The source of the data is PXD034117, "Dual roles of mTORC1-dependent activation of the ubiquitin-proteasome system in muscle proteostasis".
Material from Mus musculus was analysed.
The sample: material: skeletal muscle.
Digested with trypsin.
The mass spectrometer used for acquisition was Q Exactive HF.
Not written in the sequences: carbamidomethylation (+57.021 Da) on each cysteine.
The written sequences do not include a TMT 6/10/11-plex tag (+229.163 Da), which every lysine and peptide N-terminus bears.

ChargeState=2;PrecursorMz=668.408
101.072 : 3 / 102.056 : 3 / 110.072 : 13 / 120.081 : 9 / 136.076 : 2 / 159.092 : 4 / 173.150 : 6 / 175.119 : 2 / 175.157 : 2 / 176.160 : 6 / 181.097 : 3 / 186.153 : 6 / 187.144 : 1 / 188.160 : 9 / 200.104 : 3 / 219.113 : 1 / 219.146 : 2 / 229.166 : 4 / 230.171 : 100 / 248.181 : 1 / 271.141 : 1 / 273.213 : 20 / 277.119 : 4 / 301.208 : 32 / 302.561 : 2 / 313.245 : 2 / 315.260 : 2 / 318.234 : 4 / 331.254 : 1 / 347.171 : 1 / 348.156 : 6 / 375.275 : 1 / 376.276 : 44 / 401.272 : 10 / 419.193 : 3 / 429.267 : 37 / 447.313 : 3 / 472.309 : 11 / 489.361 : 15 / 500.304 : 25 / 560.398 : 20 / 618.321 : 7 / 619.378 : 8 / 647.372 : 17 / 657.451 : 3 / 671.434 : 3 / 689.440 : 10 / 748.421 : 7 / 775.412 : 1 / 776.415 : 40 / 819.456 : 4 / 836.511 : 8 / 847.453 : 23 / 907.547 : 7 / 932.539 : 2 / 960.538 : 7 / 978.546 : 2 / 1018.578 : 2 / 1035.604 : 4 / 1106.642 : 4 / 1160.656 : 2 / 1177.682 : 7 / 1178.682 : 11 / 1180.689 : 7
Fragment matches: 230.171: cleaved tag | 376.276: y1 | 776.415: b5 | 429.267: b2 | 301.208: b1 | 500.304: b3 | 847.453: b6 | 273.213: a1 | 560.398: y3 | 647.372: b4 | 489.361: y2 | 472.309: a3 | 401.272: a2 | 689.440: y4 | 120.081: F immonium | 619.378: a4 | 836.511: y5 | 748.421: a5 | 907.547: y6 | 960.538: b7 | 348.156: int AFE | 277.119: int FE | 819.456: a6 | 1035.604: y7 | 101.072: Q immonium | 419.193: int AFEA | 102.056: E immonium | 200.104: int QA | 671.434: y4-H2O | 1018.578: y7-NH3 | 932.539: a7 | 347.171: int QAF | 219.113: int AF
Sequences that fit:
- AQAFEAIK: secure, 99%
Modified residues: only the fixed ones; Explained intensity: 80%; Bonds covered: 7 of 7; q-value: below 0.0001; Protein: Large ribosomal subunit protein mL63 (Mrpl57, Q9CQF8); Order taken from the database: none